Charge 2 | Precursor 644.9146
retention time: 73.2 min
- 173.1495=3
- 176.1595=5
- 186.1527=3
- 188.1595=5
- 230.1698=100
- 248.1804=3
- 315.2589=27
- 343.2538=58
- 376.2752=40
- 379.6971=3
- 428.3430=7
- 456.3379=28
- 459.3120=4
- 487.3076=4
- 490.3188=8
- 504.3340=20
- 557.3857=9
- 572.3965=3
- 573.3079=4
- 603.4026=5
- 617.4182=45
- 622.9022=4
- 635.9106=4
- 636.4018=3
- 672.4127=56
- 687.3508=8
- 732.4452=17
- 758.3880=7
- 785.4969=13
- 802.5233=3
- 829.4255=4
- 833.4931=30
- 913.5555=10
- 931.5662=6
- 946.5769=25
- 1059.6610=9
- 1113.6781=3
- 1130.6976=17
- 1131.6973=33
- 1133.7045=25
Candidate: (+229.16)-LITDLQK(+229.16) - 99%
Mods: a TMT 6/10/11-plex tag on the N-terminus and a TMT 6/10/11-plex tag on K7
Molecular formula: C53[13C]8H107N11[15N]2O16
Mass error: -1.7 ppm
Matched intensity: 75%
From protein: Cullin-associated NEDD8-dissociated protein 1 (Cand1, Q9VKY2)
Residues: 834-840
Organism: Drosophila melanogaster
Neutral mass: 1287.815 Da
Residues whose order the peaks leave open: none
Peak assignments: 230.1698 cleaved tag; 343.2538 b(1); 672.4127 b(4); 617.4182 y(3); 376.2752 y(1); 833.4931 y(5); 456.3379 b(2); 315.2589 a(1); 946.5769 y(6); 504.3340 y(2); 732.4452 y(4); 785.4969 b(5); 913.5555 b(6); 557.3857 b(3); 428.3430 a(2); 635.9106 parent-H2O++; 487.3076 y(2)-NH3; 636.4018 parent-NH3++
Further peaks fit a co-eluting peptide: (+229.16)-DLDNAAEAGLELNK(+229.16) (3+, m/z 644.35): 490.3188 y(2); 573.3079 b(3); 603.4026 y(3); 687.3508 b(4); 758.3880 b(5); 829.4255 b(6)

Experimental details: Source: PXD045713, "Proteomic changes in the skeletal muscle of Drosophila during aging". Taxonomy: Drosophila melanogaster. Sample conditions: run type: fraction series; strain: w1118; material: thorax (skeletal muscle), male; mixed conditions: age 1 week and 8 weeks; fraction: 4. Proteins were subjected to digestion with trypsin. The measurements used Orbitrap Fusion as the mass spectrometer and HCD for fragmentation.